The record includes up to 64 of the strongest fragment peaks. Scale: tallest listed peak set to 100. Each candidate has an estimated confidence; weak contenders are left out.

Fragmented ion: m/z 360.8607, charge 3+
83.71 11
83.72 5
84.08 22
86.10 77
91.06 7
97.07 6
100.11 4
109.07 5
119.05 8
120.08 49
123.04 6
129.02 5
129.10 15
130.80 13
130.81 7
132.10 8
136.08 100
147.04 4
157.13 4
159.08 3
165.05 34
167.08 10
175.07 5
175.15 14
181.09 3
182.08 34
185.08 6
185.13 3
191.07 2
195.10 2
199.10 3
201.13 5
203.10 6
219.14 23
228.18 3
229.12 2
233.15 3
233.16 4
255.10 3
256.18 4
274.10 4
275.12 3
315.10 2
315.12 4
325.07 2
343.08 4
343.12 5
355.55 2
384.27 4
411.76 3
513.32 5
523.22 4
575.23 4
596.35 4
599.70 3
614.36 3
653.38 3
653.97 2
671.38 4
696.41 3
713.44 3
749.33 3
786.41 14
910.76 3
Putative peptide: RVKETGDLY, 99%
Mass error: -0.8 ppm; Explained intensity: 54%; Bond coverage: 7 of 8; Source protein: Protein kinase C eta type (PRKCH, P24723); Protein's organism: Homo sapiens
Identified fragments: K-NH3 immonium = 84.08 | L/I immonium = 86.10 | b2-NH3++ = 120.08 | Y immonium = 136.08 | internal TG = 159.08 | y1+ = 182.08 | a2+ = 228.18 | internal DL = 229.12 | b2+ = 256.18 | internal TGD = 274.10 | b3+ = 384.27 | b4+ = 513.32 | b5-H2O+ = 596.35 | b5+ = 614.36 | b6-H2O+ = 653.38 | b6+ = 671.38 | b7+ = 786.41

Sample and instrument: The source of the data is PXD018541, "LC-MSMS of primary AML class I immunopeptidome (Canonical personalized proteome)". The sample analysed here came from Homo sapiens. Sample conditions: material: leukemic blasts; clinical group: acute myeloid leukemia; extract: MHC class I peptides. Digestion: none; peptides measured without protease treatment. Instrument = Q Exactive HF.